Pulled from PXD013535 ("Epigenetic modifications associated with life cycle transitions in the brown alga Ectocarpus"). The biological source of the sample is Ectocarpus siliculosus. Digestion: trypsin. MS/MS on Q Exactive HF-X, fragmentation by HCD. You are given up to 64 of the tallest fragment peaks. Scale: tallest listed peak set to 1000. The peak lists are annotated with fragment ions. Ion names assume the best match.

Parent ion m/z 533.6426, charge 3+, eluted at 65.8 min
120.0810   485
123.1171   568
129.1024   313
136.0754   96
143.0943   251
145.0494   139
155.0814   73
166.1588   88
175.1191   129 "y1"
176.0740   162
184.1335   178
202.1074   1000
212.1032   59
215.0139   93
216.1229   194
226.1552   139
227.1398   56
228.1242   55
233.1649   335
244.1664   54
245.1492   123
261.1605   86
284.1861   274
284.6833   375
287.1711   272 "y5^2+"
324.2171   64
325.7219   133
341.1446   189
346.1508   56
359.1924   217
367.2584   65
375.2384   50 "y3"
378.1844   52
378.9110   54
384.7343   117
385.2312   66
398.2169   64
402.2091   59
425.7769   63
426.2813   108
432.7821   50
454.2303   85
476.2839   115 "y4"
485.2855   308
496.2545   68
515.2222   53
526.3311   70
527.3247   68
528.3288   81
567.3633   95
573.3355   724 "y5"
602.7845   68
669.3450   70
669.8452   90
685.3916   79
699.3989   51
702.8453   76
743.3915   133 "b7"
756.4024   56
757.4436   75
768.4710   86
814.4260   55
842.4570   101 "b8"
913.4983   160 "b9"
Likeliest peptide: SGELKDIVAIPTSIR, probability 0.99
Modifications: none | Formula: C70H123N19O23 | Calculated mass: 1597.9039 Da | Share of listed intensity explained: 17% | Backbone bonds with an ion: 7 of 14 | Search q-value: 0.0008 | Measured neutral mass: 1597.906 Da